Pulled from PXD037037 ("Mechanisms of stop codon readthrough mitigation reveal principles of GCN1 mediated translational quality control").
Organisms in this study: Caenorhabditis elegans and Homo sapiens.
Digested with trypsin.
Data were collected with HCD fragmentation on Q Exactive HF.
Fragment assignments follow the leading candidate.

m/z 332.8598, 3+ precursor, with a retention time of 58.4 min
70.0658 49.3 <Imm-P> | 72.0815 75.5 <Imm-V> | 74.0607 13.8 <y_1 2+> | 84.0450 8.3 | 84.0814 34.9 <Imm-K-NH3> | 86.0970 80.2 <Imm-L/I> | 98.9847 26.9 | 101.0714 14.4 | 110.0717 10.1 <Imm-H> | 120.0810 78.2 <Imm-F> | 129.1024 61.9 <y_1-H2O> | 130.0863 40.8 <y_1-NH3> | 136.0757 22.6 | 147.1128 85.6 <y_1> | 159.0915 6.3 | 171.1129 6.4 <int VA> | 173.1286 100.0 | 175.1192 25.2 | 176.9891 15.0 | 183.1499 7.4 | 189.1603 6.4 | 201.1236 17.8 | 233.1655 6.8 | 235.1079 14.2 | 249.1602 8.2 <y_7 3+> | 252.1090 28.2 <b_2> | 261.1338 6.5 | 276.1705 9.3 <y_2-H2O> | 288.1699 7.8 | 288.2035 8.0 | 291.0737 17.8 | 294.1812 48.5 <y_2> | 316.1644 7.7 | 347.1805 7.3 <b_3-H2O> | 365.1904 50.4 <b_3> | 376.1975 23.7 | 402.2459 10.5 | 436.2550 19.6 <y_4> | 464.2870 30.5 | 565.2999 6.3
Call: NHLPVAAFK
Conf.: highly likely, 95%
PTMs: none | Molecular formula: C47H73N13O11 | Calculated mass: 995.5553 Da | Error: +2.3 ppm | Bond coverage: 5 of 8 | Organism: Caenorhabditis elegans | Precursor neutral mass: 995.558 Da | Order taken from the database: N1-H2, P4-V5